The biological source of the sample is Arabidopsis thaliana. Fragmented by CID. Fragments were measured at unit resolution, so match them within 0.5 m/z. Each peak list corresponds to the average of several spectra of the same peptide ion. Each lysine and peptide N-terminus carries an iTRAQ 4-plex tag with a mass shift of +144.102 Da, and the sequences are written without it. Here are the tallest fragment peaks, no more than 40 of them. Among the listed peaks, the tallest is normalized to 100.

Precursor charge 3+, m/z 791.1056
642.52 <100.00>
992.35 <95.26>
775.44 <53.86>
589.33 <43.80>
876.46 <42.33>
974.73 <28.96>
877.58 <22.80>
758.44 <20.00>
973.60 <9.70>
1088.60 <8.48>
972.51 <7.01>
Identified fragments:
y4 589.33
y5 775.44
y6 876.46
y8 1088.60
b6 973.60
b8²⁺ 642.52
b14²⁺ 992.35
y5-NH3 758.44
y7-NH3 972.51
y6 M+1 877.58
What it could be:
#1 KAQVEEFYVITWNSPK (highly likely, 90%)
Formula: C103[13C]9H171N24[15N]3O29
Calculated monoisotopic mass: 2370.2949 Da
Bond coverage: 6 of 15